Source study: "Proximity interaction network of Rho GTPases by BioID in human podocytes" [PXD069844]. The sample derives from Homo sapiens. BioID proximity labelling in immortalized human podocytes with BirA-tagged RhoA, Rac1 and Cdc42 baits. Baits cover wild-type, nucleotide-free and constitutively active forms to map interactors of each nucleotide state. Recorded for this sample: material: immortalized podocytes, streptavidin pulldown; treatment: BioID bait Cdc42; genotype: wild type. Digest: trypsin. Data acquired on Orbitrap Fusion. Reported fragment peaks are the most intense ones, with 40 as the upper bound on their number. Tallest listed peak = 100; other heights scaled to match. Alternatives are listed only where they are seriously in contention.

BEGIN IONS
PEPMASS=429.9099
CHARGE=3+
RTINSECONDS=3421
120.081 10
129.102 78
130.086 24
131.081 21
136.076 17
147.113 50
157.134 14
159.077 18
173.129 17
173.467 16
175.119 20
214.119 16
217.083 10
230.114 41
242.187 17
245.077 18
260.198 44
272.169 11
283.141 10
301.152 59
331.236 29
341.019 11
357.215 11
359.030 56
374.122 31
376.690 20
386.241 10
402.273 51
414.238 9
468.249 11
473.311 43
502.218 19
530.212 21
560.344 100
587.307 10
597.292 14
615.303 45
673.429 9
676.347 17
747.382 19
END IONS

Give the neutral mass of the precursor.
1286.708 Da, where the mass equals 3 times (m/z − 1.00728).

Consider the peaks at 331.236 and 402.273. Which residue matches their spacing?
Taking the difference yields 71.037, in agreement with alanine (A), residue mass 71.037.

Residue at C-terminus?
Lysine [K].

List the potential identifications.
LKDEEISAAAIK
Chance of being right: 99%

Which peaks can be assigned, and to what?
* 129.102 = y1-H2O
* 130.086 = y1-NH3
* 131.081 = internal-SA-CO
* 147.113 = y1
* 159.077 = internal-SA
* 214.119 = internal-AAA
* 217.083 = internal-DE-CO
* 230.114 = internal-SAA
* 242.187 = b2
* 245.077 = internal-DE
* 260.198 = y2
* 301.152 = internal-SAAA
* 331.236 = y3
* 357.215 = b3
* 374.122 = internal-DEE
* 402.273 = y4
* 468.249 = b4-H2O
* 473.311 = y5
* 502.218 = internal-KDEE
* 560.344 = y6
* 587.307 = a5
* 597.292 = b5-H2O
* 615.303 = b5
* 673.429 = y7

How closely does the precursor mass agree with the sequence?
The m/z calculates to 429.9100, so the error is -0.2 ppm.